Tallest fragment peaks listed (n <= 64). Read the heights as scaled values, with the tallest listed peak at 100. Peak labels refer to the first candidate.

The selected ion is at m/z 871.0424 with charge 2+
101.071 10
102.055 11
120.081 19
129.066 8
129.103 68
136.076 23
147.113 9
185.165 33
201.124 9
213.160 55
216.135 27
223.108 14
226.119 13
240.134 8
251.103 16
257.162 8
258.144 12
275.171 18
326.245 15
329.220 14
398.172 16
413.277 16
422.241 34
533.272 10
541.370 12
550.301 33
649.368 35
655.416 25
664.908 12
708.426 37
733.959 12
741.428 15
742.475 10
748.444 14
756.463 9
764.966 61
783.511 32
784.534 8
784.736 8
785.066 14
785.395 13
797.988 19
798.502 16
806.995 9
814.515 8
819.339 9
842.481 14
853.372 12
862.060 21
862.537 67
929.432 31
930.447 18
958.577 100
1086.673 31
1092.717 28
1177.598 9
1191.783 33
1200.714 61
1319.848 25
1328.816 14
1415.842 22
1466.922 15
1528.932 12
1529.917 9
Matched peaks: none
Peptide call: not identified
Precursor neutral mass: 1740.070 Da

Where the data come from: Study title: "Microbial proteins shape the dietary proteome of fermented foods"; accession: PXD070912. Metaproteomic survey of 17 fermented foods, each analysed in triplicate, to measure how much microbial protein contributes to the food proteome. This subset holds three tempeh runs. Recorded for this sample: material: tempeh; extract: SDS lysate, S-Trap tryptic peptides. The proteins had been digested by trypsin. These are HCD spectra acquired on Orbitrap Exploris 480.